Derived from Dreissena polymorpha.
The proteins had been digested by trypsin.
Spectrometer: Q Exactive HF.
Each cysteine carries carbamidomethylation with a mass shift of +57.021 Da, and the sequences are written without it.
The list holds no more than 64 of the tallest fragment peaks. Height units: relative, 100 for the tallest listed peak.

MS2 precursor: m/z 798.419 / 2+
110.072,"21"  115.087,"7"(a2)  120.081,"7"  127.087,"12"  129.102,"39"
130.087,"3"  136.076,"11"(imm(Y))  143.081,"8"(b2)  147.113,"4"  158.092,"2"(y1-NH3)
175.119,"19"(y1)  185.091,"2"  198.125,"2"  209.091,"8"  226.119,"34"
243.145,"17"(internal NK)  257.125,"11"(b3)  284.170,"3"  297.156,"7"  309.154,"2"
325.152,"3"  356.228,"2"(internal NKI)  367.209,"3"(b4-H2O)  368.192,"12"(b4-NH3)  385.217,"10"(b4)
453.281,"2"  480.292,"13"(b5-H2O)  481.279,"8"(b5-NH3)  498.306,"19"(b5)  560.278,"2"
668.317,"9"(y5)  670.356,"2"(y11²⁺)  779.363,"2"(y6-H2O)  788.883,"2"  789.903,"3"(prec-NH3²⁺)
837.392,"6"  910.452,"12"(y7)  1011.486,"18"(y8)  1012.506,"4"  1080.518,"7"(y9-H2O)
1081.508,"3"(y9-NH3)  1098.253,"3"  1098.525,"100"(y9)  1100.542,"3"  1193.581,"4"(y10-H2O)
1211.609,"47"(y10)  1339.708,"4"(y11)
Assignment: AANKISTLEQYAMR
Assignment confidence: probable
Next best: none
Molecular formula: C68H114N20O22S
Theoretical neutral mass: 1594.8137 Da
Explained intensity: 68%
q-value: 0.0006
Source protein: T-complex protein 1 subunit epsilon (DPMN_078867, A0A9D3YRZ6)
Observed mass: 1594.823 Da
Order not shown by the fragments: L8-E9, Q10-M13